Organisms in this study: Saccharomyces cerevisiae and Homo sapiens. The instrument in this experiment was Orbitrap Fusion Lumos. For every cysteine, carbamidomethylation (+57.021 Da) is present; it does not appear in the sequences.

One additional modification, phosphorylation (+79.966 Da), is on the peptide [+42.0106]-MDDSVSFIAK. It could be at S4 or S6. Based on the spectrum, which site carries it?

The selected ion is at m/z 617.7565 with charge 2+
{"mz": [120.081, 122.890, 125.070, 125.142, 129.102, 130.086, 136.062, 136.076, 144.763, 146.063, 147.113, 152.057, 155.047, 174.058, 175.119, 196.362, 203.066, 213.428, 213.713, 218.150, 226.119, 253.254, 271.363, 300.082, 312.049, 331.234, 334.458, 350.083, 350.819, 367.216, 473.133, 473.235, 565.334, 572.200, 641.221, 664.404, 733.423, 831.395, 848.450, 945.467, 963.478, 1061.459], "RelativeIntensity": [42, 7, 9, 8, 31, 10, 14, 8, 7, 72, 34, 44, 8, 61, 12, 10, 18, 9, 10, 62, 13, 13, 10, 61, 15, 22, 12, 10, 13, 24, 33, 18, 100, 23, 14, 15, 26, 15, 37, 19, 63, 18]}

Looking at y5 at 565.334 and y6 at 664.404, the match is with S4, not with S6. The site of modification is S4; the peptide is [+42.0106]-MDDS[+79.9663]VSFIAK.

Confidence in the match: almost certain
Labelled peaks:
120.081	F immonium
129.102	y1-18
130.086	y1-17
146.063	a1
147.113	y1
174.058	b1
218.150	y2
331.234	y3
367.216	y7-98^2+
473.133	b4-98
565.334	y5
572.200	b5-98
664.404	y6
733.423	y7-98
831.395	y7
848.450	y8-98
963.478	y9-98
1061.459	y9